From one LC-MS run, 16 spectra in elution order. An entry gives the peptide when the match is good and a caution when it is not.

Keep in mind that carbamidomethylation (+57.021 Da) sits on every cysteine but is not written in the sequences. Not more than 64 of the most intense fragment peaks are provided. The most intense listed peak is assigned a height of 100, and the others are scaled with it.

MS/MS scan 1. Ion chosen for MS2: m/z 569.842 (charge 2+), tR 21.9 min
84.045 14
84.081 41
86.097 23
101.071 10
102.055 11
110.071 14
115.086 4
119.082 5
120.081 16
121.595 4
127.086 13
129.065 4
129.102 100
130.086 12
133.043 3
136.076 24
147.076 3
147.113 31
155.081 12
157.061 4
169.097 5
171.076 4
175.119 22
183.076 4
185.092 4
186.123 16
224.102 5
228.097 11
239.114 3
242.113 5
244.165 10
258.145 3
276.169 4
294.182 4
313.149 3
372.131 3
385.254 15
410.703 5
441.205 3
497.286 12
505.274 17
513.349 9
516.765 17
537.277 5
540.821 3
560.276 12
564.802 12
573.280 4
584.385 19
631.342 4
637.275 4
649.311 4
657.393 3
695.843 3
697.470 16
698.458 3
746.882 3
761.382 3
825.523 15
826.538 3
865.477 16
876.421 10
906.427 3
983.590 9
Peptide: GPSAQIAKPIR via the M+1 peak [near certain]
Elemental formula: C50H88N16O14
Bonds covered: 9 of 10
Peak identities: 84.081 [imm. K-NH3], 86.097 [imm. L/I], 175.119 [y(1)], 584.385 [y(5)], 697.470 [y(6)], 825.523 [y(7)], 385.254 [y(3)], 84.045 [imm. Q-NH3], 127.086 [a(2)], 155.081 [b(2)], 101.071 [imm. Q], 513.349 [y(4)], 983.590 [y(9)], 224.102 [b(3)-H2O], 242.113 [b(3)], 441.205 [b(5)], 540.821 [y(10)++], 313.149 [b(4)]

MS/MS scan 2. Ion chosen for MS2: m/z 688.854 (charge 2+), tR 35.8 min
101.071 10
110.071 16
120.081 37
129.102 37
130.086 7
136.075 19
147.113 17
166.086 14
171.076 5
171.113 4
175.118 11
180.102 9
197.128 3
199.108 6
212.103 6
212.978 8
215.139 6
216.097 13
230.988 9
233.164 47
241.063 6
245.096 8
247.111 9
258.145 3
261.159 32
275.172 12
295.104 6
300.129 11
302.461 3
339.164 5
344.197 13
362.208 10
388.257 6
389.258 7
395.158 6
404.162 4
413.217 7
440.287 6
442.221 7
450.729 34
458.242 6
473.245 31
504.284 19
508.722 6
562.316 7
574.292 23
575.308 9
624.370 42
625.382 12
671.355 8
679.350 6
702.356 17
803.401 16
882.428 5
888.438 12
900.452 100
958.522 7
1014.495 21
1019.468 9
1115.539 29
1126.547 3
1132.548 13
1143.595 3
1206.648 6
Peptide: FLTNPTQTPNSR via the M+1 peak [near certain]
Elemental formula: C59H94N18O20
Bonds covered: 8 of 11
Peak identities: 900.452 [y(8)], 233.164 [a(2)], 120.081 [imm. F], 450.729 [y(8)++], 261.159 [b(2)], 473.245 [y(4)], 1115.539 [y(10)], 574.292 [y(5)], 1014.495 [y(9)], 702.356 [y(6)], 803.401 [y(7)], 216.097 [TN internal], 344.197 [b(3)-H2O], 175.118 [y(1)], 101.071 [imm. Q], 362.208 [b(3)], 442.221 [y(8)-NH3++], 199.108 [PT internal], 679.350 [parent-H2O++], 458.242 [b(4)-H2O], 215.139 [LT internal], 212.103 [NP internal], 171.113 [PT-CO internal], 197.128 [LT-H2O internal]

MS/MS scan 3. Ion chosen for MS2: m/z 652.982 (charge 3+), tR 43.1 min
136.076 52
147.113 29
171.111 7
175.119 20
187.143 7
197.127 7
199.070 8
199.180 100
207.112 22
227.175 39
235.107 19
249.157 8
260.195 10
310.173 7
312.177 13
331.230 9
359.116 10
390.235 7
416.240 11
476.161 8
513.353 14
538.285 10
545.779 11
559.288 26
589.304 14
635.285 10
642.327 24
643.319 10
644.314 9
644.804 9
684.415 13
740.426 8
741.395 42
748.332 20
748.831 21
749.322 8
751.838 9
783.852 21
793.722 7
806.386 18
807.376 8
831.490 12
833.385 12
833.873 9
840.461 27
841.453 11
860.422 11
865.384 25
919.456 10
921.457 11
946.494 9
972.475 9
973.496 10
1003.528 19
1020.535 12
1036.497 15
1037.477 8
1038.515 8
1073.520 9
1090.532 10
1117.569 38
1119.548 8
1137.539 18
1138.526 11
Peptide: IIYAGDDATDEDAM(ox)KALK via the M+1 peak [near certain]
Elemental formula: C83H134N20O32S
Bonds covered: 9 of 17
Peak identities: 199.180 [a(2)], 136.076 [imm. Y], 227.175 [b(2)], 147.113 [y(1)], 865.384 [y(16)++], 783.852 [y(15)++], 748.831 [y(14)++ M+1], 748.332 [y(14)++], 1137.539 [y(10)], 1036.497 [y(9)], 833.385 [y(16)-CH4SO++], 921.457 [y(8)], 359.116 [AGDD internal], 260.195 [y(2)], 331.230 [y(3)], 1119.548 [y(10)-H2O], 390.235 [b(3)]

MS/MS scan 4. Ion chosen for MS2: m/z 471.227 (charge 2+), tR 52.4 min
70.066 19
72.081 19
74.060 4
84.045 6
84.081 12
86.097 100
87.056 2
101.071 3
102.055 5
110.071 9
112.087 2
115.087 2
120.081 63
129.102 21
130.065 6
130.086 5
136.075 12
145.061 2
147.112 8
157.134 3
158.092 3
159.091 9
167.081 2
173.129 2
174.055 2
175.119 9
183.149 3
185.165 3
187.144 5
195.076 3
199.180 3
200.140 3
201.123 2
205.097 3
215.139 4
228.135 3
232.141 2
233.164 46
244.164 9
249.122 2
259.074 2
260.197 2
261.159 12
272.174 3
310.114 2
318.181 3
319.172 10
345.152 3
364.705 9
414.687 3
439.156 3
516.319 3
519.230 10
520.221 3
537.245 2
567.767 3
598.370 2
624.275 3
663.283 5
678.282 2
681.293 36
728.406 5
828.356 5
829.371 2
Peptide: LFGSW(diox)SGR [very likely]
Elemental formula: C42H60N12O13
Bonds covered: 7 of 7
Peak identities: 86.097 [imm. L/I], 120.081 [imm. F], 233.164 [a(2)], 681.293 [y(6)], 261.159 [b(2)], 519.230 [y(4)-H2O], 319.172 [y(3)], 175.119 [y(1)], 159.091 [imm. W], 663.283 [y(6)-H2O], 828.356 [y(7)], 520.221 [y(4)-NH3], 318.181 [b(3)], 205.097 [FG internal], 624.275 [y(5)], 158.092 [y(1)-NH3], 414.687 [y(7)++], 145.061 [GS internal], 232.141 [y(2)], 537.245 [y(4)], 112.087 [imm. R-NH3]

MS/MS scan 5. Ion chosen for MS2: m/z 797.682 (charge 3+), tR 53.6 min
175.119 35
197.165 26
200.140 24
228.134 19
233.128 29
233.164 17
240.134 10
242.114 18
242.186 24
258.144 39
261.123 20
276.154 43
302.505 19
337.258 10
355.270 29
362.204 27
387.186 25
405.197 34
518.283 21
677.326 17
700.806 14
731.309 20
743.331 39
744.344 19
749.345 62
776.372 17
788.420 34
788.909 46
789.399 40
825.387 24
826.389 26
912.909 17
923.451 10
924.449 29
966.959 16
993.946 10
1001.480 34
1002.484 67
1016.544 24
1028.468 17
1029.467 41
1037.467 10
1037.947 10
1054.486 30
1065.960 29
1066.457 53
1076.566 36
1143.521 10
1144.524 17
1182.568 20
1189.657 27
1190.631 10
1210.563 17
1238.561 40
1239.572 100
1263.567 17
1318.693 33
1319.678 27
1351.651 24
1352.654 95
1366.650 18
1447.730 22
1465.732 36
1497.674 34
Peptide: YPGSYYYPHW(diox)QQTYYSQK [toss-up]
Peak identities: 749.345 [y(11)++], 1066.457 [y(16)++ M+1], 258.144 [y(2)-NH3], 743.331 [y(17)+++], 1497.674 [y(11)], 1065.960 [y(16)++], 233.128 [a(2)], 362.204 [y(3)], 731.309 [b(6)], 261.123 [b(2)], 1263.567 [y(9)], 1028.468 [y(8)-NH3], 700.806 [y(10)++], 1037.467 [y(15)++], 993.946 [y(14)++]

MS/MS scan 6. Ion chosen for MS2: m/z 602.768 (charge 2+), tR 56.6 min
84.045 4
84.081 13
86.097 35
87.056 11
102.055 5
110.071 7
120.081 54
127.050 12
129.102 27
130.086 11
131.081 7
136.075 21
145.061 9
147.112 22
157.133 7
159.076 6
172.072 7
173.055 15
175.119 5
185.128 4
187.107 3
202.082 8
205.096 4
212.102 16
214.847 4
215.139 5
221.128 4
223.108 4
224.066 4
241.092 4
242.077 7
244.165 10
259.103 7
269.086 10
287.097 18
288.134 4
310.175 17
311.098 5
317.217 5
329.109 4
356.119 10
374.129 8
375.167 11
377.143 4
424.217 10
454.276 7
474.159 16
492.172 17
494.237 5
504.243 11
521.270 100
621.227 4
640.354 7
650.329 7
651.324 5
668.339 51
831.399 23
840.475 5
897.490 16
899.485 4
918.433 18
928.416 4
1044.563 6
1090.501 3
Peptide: N(deam)GNSYFPNYK [near certain]
Elemental formula: C55H73N13O18
Bonds covered: 8 of 9
Peak identities: 521.270 [y(4)], 120.081 [imm. F], 668.339 [y(5)], 129.102 [y(1)-H2O], 831.399 [y(6)], 147.112 [y(1)], 136.075 [imm. Y], 287.097 [b(3)], 918.433 [y(7)], 310.175 [y(2)], 212.102 [PN internal], 173.055 [b(2)], 84.081 [imm. K-NH3], 87.056 [imm. N], 504.243 [y(4)-NH3], 130.086 [y(1)-NH3], 375.167 [PNY internal], 269.086 [b(3)-H2O], 356.119 [b(4)-H2O], 424.217 [y(3)], 145.061 [a(2)], 374.129 [b(4)], 202.082 [NS internal], 259.103 [a(3)], 172.072 [GN internal]

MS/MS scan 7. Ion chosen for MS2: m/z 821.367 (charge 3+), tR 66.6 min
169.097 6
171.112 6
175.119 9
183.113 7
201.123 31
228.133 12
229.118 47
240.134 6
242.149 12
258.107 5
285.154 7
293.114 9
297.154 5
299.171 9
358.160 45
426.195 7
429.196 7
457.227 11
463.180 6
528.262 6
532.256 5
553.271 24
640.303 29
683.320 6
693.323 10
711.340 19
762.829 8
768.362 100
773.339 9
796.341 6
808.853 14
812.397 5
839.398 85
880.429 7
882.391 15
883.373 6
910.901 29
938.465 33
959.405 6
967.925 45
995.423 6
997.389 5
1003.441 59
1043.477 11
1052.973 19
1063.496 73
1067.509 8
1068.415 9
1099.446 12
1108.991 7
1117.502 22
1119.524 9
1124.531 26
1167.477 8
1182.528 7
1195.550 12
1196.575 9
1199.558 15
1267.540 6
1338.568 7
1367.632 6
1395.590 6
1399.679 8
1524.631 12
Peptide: no confident match

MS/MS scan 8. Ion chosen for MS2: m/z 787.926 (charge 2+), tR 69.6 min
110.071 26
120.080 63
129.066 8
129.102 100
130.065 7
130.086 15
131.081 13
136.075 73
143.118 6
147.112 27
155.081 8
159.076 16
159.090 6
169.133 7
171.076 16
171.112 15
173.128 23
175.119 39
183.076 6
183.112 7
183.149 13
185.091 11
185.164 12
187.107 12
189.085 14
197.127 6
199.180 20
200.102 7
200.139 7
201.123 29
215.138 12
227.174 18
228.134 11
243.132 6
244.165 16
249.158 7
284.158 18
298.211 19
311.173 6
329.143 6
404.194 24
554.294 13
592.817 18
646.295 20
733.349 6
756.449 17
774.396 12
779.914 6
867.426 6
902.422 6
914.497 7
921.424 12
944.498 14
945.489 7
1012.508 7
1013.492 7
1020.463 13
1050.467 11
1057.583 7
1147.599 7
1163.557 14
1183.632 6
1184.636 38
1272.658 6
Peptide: IIALLETSTVEPCK via the M+1 peak [near certain]
Elemental formula: C69H120N16O23S
Bonds covered: 8 of 13
Peak identities: 129.102 [y(1)-H2O], 147.112 [y(1)], 404.194 [y(3)], 199.180 [a(2)], 298.211 [b(3)], 227.174 [b(2)], 130.086 [y(1)-NH3], 1163.557 [y(10)], 921.424 [y(8)], 1050.467 [y(9)], 733.349 [y(6)]

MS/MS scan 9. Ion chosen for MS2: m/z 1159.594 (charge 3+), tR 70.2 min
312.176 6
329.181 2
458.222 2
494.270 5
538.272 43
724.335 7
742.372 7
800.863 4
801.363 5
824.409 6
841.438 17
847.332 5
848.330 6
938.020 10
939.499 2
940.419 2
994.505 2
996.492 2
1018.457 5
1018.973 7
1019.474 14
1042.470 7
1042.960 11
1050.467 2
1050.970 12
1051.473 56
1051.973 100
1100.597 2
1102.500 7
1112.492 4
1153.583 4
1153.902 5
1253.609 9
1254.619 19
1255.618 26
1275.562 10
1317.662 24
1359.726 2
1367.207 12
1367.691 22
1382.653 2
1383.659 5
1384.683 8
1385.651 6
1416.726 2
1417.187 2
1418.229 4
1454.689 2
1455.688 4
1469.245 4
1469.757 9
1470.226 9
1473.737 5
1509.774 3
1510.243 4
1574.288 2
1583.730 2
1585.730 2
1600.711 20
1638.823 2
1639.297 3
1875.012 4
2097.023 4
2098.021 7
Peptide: AKEEANVVPAGSRLPIEIPLDYTATDADPEHR via the M+2 peak [very likely]
Elemental formula: C151H240N42O52
Bonds covered: 14 of 31
Peak identities: 538.272 [y(4)], 1317.662 [y(24)++], 1367.691 [b(26)-NH3++], 1600.711 [y(14)], 841.438 [b(8)], 1367.207 [y(25)++], 938.020 [b(18)++], 1275.562 [y(11)], 1469.757 [b(28)++ M+1], 724.335 [y(6)], 742.372 [b(7)], 824.409 [b(8)-NH3], 312.176 [y(2)], 1473.737 [y(27)++], 801.363 [y(14)++ M+1], 1875.012 [b(18)], 1153.583 [b(12)], 800.863 [y(14)++], 1112.492 [y(10)], 1469.245 [b(28)++], 940.419 [y(8)], 1100.597 [b(21)++], 329.181 [b(3)], 458.222 [b(4)], 1416.726 [y(26)++]

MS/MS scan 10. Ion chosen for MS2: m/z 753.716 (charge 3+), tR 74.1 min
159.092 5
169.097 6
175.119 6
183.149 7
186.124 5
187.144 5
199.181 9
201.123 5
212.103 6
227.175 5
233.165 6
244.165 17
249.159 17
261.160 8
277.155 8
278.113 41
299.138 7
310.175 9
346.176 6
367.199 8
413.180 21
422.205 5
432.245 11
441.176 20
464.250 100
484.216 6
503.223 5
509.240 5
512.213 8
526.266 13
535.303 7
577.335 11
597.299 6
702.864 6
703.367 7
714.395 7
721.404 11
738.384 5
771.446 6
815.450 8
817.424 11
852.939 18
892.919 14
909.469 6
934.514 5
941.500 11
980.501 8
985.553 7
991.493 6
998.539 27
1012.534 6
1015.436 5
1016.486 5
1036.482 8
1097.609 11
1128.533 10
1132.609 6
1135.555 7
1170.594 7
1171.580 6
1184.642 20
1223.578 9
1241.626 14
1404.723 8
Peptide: GGYYIAGTAGYSVGNLHIPGYK via the M+1 peak [near certain]
Elemental formula: C105H152N26O30
Bonds covered: 14 of 21
Peak identities: 464.250 [y(4)], 278.113 [b(3)], 998.539 [y(9)], 413.180 [a(4)], 1184.642 [y(11)], 441.176 [b(4)], 852.939 [y(17)++], 249.159 [YI-CO internal], 1097.609 [y(10)], 577.335 [y(5)], 817.424 [y(16)++], 310.175 [y(2)], 1404.723 [y(13)], 277.155 [YI internal], 367.199 [y(3)], 714.395 [y(6)], 703.367 [y(13)++ M+1], 702.864 [y(13)++], 738.384 [y(14)++]

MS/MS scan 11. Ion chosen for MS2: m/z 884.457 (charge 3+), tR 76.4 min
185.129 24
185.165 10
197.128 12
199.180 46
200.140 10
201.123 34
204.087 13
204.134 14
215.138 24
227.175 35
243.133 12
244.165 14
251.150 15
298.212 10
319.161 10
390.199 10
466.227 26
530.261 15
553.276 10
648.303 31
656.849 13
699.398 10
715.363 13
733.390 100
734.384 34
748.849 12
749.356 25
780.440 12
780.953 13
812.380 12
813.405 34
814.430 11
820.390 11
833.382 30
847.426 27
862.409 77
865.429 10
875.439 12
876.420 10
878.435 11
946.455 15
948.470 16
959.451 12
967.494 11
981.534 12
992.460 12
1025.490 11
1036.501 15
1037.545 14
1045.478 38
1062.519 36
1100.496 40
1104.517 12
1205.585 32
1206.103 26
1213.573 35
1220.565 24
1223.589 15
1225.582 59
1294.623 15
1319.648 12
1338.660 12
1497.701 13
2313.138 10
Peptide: ISNHTFLKELEIYNTNPGLFDGK via the M+1 peak [near certain]
Elemental formula: C121H184N30O37
Bonds covered: 11 of 22
Peak identities: 733.390 [y(7)], 1225.582 [y(11)], 1045.478 [y(10)-NH3], 1062.519 [y(10)], 201.123 [b(2)], 847.426 [y(8)], 466.227 [y(4)], 948.470 [y(9)], 530.261 [PGLFD internal], 204.134 [y(2)], 656.849 [b(11)++], 715.363 [y(7)-H2O], 1338.660 [y(12)], 878.435 [parent-NH3+++], 967.494 [y(17)-NH3++], 553.276 [b(5)], 319.161 [y(3)]

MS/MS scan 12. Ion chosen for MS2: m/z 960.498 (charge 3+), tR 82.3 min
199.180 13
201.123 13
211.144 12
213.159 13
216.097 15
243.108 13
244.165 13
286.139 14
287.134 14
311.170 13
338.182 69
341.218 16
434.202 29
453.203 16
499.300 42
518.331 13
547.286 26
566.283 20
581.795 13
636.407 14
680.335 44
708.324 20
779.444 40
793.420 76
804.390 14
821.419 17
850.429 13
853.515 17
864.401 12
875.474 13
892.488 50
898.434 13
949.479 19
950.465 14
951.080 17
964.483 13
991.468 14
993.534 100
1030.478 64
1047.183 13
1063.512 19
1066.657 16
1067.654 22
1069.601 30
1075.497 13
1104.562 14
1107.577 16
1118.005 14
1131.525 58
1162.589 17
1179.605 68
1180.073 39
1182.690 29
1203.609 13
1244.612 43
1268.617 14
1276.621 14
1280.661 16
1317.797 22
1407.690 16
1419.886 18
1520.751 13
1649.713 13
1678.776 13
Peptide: ASQFIKPSPLIGEDNTWTVLNLDYR via the M+2 peak [toss-up]; ASQFIKPSPLIGEDN(deam)TWTVLNLDYR via the M+1 peak [long shot]
Peak identities for the first candidate: 993.534 [y(8)], 793.420 [y(6)], 338.182 [y(2)], 1179.605 [y(9)], 892.488 [y(7)], 680.335 [y(5)], 1069.601 [b(10)], 1182.690 [b(11)], 434.202 [b(4)], 547.286 [b(5)], 1162.589 [y(9)-NH3], 1280.661 [y(10)], 341.218 [LNL internal], 216.097 [SQ internal], 287.134 [b(3)], 581.795 [y(9)-NH3++], 1678.776 [y(14)-NH3], 201.123 [TV internal], 213.159 [VL internal], 211.144 [PL internal]

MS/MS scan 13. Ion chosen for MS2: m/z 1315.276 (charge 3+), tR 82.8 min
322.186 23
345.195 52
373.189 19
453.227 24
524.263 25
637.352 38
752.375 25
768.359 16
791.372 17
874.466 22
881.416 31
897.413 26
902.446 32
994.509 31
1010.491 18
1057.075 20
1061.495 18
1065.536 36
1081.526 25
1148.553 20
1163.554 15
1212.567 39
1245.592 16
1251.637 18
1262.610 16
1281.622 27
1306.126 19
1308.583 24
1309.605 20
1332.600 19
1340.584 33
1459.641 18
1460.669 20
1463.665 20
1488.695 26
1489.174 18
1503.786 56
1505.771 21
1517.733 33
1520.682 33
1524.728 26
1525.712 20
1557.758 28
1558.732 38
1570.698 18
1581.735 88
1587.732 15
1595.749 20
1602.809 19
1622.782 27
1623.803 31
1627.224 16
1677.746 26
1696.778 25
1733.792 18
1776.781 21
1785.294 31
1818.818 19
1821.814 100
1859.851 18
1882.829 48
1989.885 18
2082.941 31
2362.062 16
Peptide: MGAISQTNVNFVGSHCGVSIGEDGPSQM(ox)ALEDLAMFR via the M+2 peak [near certain]
Elemental formula: C165H261N47O57S4
Bonds covered: 21 of 36
Peak identities: 1581.735 [y(14)], 345.195 [a(4)], 1882.829 [y(17)], 1212.567 [y(10)], 637.352 [y(5)], 1065.536 [y(9)], 1340.584 [y(25)++], 1520.682 [y(28)++], 1517.733 [y(14)-CH4SO], 902.446 [b(9)], 1785.294 [y(33)++], 994.509 [y(8)], 881.416 [y(7)], 2082.941 [y(19)], 1677.746 [y(31)++], 1524.728 [y(13)], 752.375 [y(6)], 524.263 [y(4)], 1696.778 [y(15)], 453.227 [y(3)], 1308.583 [parent-H2O+++], 322.186 [y(2)], 1776.781 [y(33)-NH3++], 1525.712 [b(15)-H2O], 1463.665 [y(27)++], 373.189 [b(4)], 1818.818 [y(17)-CH4SO], 1859.851 [b(18)], 791.372 [y(14)++], 1627.224 [y(30)++], 1262.610 [b(12)], 1245.592 [b(12)-NH3], 1163.554 [b(11)]

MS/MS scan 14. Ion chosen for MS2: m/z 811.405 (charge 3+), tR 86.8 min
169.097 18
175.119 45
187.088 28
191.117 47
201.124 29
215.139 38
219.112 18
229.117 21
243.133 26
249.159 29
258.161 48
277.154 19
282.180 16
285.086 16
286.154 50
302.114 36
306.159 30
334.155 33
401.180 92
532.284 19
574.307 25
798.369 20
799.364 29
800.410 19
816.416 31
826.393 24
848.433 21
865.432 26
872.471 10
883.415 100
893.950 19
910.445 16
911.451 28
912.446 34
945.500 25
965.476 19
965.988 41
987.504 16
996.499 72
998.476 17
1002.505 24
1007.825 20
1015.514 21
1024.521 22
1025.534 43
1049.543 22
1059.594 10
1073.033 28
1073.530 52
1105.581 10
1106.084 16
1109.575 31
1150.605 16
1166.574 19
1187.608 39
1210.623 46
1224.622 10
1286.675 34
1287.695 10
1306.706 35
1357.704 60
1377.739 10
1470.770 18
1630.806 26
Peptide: VWDVGSGVCLFTLLGHDNWVR via the M+2 peak [near certain]
Elemental formula: C111H164N30O30S
Bonds covered: 15 of 20
Peak identities: 883.415 [y(7)], 401.180 [b(3)], 996.499 [y(8)], 1357.704 [y(11)], 1073.530 [y(19)++ M+1], 286.154 [b(2)], 258.161 [a(2)], 1210.623 [y(10)], 175.119 [y(1)], 965.988 [y(17)++], 215.139 [TL internal], 302.114 [WD internal], 1109.575 [y(9)], 1073.033 [y(19)++], 1630.806 [y(13)], 865.432 [y(14)++], 574.307 [y(4)], 826.393 [y(6)], 1015.514 [y(18)++], 800.410 [b(8)], 893.950 [y(15)++], 1470.770 [y(12)]

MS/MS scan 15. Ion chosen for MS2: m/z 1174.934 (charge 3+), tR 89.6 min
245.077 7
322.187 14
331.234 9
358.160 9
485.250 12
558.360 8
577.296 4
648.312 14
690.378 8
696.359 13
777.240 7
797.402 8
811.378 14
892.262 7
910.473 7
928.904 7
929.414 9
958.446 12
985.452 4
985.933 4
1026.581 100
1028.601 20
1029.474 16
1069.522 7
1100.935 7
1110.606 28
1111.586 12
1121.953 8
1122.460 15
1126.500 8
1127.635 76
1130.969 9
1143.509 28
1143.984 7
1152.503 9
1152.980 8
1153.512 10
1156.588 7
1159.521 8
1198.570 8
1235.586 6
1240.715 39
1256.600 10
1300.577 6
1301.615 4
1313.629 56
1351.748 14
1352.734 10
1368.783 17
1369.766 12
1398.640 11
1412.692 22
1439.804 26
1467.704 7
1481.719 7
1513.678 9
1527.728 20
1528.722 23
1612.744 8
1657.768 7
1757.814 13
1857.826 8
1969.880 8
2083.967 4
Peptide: LYGKDLSEYDDVDVDELLAQLTPEEINILAK via the M+1 peak [near certain]
Elemental formula: C157H249N35O56
Bonds covered: 15 of 30
Peak identities: 1026.581 [y(9)], 1127.635 [y(10)], 1240.715 [y(11)], 1110.606 [y(10)-NH3], 1439.804 [y(13)], 1368.783 [y(12)], 1351.748 [y(12)-NH3], 696.359 [PEEINI internal], 1398.640 [b(12)], 331.234 [y(3)], 358.160 [DEL internal], 1513.678 [b(13)], 929.414 [b(16)++ M+1], 690.378 [b(6)], 1969.880 [b(17)], 558.360 [y(5)], 1612.744 [b(14)], 245.077 [DE internal], 1069.522 [b(9)], 928.904 [b(16)++], 985.452 [b(17)++], 577.296 [b(5)]

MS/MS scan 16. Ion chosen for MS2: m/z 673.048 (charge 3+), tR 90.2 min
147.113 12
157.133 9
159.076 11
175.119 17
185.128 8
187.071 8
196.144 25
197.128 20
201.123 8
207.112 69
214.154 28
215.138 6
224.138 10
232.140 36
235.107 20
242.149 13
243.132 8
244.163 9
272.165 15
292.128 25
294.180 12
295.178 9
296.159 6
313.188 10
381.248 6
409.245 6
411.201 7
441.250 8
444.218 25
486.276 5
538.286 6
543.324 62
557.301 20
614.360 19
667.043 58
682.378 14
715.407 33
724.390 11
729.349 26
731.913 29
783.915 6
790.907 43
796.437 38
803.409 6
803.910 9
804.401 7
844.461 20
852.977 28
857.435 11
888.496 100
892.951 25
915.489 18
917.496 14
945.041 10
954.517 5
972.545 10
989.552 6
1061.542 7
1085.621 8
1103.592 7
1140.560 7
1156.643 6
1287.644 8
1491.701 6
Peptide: no confident match

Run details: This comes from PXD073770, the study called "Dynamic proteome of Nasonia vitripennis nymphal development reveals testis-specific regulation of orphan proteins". In terms of species, the sample is from Nasonia vitripennis. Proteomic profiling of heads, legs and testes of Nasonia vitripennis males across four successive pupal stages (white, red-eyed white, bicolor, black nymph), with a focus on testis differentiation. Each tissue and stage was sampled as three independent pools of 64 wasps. Protease used: trypsin. The mass spectrometer was Q Exactive HF.